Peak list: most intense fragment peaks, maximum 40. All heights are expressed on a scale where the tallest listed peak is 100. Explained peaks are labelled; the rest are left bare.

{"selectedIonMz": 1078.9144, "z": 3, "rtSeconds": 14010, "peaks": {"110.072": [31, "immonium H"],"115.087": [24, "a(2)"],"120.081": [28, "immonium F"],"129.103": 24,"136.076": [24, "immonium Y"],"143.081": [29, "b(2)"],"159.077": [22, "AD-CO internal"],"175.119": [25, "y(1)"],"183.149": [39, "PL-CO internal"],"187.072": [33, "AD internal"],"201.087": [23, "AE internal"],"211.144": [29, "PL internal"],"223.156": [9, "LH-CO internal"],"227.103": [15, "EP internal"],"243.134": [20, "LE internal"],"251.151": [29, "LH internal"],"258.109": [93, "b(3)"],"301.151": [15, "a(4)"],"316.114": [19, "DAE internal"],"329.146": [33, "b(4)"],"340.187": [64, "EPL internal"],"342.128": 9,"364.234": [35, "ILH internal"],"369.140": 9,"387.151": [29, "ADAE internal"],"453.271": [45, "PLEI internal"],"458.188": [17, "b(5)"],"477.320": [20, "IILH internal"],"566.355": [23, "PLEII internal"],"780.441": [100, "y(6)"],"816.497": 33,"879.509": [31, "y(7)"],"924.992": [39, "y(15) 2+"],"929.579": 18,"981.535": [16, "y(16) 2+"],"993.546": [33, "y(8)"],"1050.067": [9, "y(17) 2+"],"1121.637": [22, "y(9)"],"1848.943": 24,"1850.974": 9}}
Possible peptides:
1. AADAEPLEIILHLPLLC[Carbamidomethyl]EDKNVPYVFVR: 90%
Theoretical neutral mass: 3233.7159 Da
Error: +1.7 ppm
Share of listed intensity explained: 89%
Bond coverage: 12 of 27
Species: Homo sapiens

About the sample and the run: The sample derives from Homo sapiens. The sample: material: fibroblast cells; treatment: interleukin 1-beta; extract: nuclear protein fraction; method: data-dependent LC-MS/MS, Q Exactive, label-free. Fragmented by HCD.